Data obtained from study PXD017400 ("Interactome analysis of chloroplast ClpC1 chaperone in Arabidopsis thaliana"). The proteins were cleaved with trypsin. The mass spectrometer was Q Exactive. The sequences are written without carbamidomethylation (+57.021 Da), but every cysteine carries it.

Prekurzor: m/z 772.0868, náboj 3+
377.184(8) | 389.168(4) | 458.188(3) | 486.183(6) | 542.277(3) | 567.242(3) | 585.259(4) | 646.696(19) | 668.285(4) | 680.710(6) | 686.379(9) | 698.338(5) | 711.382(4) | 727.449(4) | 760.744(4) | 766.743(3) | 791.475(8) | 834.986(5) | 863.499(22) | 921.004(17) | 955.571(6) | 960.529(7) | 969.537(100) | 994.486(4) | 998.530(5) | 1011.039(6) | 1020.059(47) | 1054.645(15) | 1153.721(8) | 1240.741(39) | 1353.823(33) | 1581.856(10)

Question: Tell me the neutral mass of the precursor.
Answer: 2313.239 Da, where the mass equals 3 times (m/z − 1.00728).

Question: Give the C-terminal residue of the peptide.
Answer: Lysine, K.

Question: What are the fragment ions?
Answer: 686.379 = y6, 955.571 = y8, 1054.645 = y9, 1153.721 = y10, 1240.741 = y11, 1353.823 = y12, 791.475 = y14^2, 834.986 = y15^2, 863.499 = y16^2, 921.004 = y17^2, 969.537 = y18^2, 646.696 = y18^3, 1020.059 = y19^2, 377.184 = b3, 960.529 = y18-H2O^2, 1011.039 = y19-H2O^2, 486.183 = internal-PDGSE

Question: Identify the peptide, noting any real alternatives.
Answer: FQTPDGSEVLSVVIRPSNQLK (confident, 99%)